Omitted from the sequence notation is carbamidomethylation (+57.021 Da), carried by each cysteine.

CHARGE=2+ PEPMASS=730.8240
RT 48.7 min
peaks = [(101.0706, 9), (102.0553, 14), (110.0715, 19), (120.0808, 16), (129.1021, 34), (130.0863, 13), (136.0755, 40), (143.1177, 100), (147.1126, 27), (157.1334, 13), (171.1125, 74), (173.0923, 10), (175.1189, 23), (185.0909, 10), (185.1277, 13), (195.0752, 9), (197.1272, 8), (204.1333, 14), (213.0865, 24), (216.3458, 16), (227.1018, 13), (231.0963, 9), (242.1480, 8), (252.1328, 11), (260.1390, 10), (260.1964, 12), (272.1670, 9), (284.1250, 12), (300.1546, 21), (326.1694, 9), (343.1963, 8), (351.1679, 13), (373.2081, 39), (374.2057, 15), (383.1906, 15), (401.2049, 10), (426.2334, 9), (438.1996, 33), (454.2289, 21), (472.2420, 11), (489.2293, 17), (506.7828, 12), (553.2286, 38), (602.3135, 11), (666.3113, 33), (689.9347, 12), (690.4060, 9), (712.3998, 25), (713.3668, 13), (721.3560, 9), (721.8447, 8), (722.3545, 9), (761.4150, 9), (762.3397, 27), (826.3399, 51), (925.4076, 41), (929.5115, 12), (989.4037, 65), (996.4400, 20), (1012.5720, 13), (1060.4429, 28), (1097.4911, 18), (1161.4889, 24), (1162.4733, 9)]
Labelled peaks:
147.11  y1 +K
204.13  y2 +G
351.17  y3 +M(+15.99)
438.20  y4 +S
553.23  y5 +D
666.31  y6 +I
826.34  y7 +C
989.40  y8 +Y
1060.44  y9 +A
1161.49  y10 +T
171.11  b2 +GL
300.15  b3 +E
401.20  b4 +T
472.24  b5 +A
129.10  y1-H2O
130.09  y1-NH3
374.21  y4-CH4SO
489.23  y5-CH4SO
602.31  y6-CH4SO
762.34  y7-CH4SO
925.41  y8-CH4SO
996.44  y9-CH4SO
1097.49  y10-CH4SO
383.19  b4-H2O
454.23  b5-H2O
143.12  a2
373.21  a4
173.09  internal-TA
213.09  internal-ET-H2O
231.10  internal-ET
102.06  Imm-E
136.08  Imm-Y
Suggested sequence: GLETAYCIDSM(+15.99)GK
Chance of being right: 99%
Mods: oxidation on M11
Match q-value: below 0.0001
Source protein: N-acetylgalactosaminyltransferase 7 (Galnt7, Q80VA0)
Position in protein: 539-551
Measured neutral mass: 1459.633 Da

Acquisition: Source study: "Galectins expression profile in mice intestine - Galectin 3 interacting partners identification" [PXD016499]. Sample origin: Mus musculus. Experimental condition: strain: C57BL/6; material: jejunum enterocytes. For digestion, trypsin was used. Fragment ions were generated by HCD.